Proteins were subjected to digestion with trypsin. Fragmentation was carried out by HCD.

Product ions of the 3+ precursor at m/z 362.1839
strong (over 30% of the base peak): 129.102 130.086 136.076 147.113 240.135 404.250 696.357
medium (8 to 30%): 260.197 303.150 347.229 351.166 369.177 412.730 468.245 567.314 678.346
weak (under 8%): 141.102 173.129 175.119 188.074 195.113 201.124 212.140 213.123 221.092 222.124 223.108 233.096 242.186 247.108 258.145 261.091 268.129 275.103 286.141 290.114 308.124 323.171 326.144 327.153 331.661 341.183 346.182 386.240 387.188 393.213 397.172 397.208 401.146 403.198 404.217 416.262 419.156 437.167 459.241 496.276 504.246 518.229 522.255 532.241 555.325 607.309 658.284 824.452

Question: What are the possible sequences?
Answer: {"MEKEYGSLK": "almost certain, 99%"}

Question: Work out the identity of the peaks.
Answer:
129.102  y1-H2O
130.086  y1-NH3
136.076  imm. Y
147.113  y1
173.129  int SL-CO
201.124  int SL
221.092  int YG
233.096  a2
240.135  int EK-H2O
242.186  y2-H2O
258.145  int EK
260.197  y2
261.091  b2
290.114  int YGS-H2O
308.124  int YGS
347.229  y3
369.177  int EKE-H2O
386.240  y4-H2O
387.188  int EKE
404.217  y7-NH3++
404.250  y4
412.730  y7++
437.167  int EYGS
468.245  y8-H2O++
518.229  b4
567.314  y5
678.346  y6-H2O
696.357  y6
824.452  y7

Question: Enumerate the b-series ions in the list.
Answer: b2 and b4.

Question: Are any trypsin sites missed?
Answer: The number of missed sites is 1: after K3.

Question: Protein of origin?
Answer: Secretogranin-3 (SCG3, Q8WXD2), residues 376 to 384.

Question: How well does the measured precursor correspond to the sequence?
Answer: The mass error is +2.6 ppm, as the calculated m/z is 362.1830.